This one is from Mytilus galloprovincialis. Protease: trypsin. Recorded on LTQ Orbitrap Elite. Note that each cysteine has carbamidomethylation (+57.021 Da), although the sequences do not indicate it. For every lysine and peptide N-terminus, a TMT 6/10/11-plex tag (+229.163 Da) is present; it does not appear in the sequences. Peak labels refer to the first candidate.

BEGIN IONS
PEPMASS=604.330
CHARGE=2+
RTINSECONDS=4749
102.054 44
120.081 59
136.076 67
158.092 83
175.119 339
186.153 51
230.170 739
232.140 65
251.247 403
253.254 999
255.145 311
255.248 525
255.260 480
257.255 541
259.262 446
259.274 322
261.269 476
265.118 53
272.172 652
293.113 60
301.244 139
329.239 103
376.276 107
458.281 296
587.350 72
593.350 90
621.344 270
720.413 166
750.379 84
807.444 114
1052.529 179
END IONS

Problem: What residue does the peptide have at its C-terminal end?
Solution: R, that is, arginine.

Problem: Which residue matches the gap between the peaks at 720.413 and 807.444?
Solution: Gap of 87.031 observed, consistent with residue mass 87.032 for serine (S).

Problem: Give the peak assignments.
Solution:
175.119: y1
272.172: y2
750.379: y6
329.239: b1
458.281: b2
621.344: b3
720.413: b4
807.444: b5
158.092: y1-NH3
255.145: y2-NH3
301.244: a1
593.350: a3
102.054: E immonium
136.076: Y immonium
230.170: tag ion

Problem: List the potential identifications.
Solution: VEYVSEPR (prob. 99%)

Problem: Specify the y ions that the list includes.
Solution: y1, y2 and y6.

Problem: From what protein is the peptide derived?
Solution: LIM zinc-binding domain-containing protein (MGAL_10B005440, A0A8B6GV25), residues 261 to 268.

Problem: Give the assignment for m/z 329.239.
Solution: At m/z 329.239 the ion is b1, which denotes the first residue (V), charge 1+.

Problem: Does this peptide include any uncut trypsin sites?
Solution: Count: 0.